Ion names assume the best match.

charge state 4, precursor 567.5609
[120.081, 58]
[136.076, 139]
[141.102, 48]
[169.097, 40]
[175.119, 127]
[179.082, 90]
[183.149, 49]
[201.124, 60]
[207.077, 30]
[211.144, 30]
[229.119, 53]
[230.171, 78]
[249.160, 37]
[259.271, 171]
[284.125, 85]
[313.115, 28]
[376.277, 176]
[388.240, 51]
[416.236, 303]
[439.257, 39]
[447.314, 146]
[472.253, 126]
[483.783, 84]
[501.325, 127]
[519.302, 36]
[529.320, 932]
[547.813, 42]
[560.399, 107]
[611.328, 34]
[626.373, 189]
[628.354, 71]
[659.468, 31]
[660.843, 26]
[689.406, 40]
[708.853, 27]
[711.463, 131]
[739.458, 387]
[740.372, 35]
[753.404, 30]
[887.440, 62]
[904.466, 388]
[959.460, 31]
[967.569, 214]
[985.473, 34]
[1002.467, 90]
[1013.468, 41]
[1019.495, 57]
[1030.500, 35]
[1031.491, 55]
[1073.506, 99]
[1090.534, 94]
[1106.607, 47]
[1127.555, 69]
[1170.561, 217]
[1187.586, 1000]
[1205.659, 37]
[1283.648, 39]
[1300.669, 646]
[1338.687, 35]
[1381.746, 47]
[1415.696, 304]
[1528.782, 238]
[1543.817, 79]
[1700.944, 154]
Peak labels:
175.119,y1+ +R
472.253,y4+ +PAE
628.354,y5+ +R
904.466,y7+ +FE
1019.495,y8+ +D
1090.534,y9+ +A
1187.586,y10+ +P
1300.669,y11+ +L
1415.696,y12+ +D
1528.782,y13+ +L
416.236,b2+ +(tmt)-GE
529.320,b3+ +L
626.373,b4+ +P
739.458,b5+ +I
967.569,b7+ +LD
611.328,y5-NH3+
740.372,y6-NH3+
887.440,y7-NH3+
1002.467,y8-NH3+
1073.506,y9-NH3+
1170.561,y10-NH3+
1283.648,y11-NH3+
388.240,a2+
501.325,a3+
711.463,a5+
141.102,internal PA-CO
169.097,internal PA
183.149,internal LP-CO
201.124,internal LD-CO
211.144,internal LP
229.119,internal LD
284.125,internal PAD
439.257,internal PILD
120.081,Imm-F
230.171,cleaved tag
First choice: (tmt)-GELPILDLPADFERPAER
Chance of being right: 0.99
Chemical formula: C99[13C]4H164N25[15N]O31
Error: -0.7 ppm
Share of listed intensity explained: 77%
Bonds covered: 13 of 17
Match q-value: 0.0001
Protein match: Surfactin synthase subunit 2 (srfAB, Q04747)
Taxon: Bacillus subtilis
Precursor neutral mass: 2266.214 Da

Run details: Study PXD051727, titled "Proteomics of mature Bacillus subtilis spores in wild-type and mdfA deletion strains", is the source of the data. Origin (species): Bacillus subtilis PY79. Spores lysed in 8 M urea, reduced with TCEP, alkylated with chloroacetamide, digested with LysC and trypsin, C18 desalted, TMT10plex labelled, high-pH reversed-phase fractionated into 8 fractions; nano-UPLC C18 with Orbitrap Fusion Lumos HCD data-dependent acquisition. Sample conditions: strain: PY79; material: mature spores; extract: high pH reversed-phase peptide fraction; fraction: 3. The proteins underwent trypsin digestion.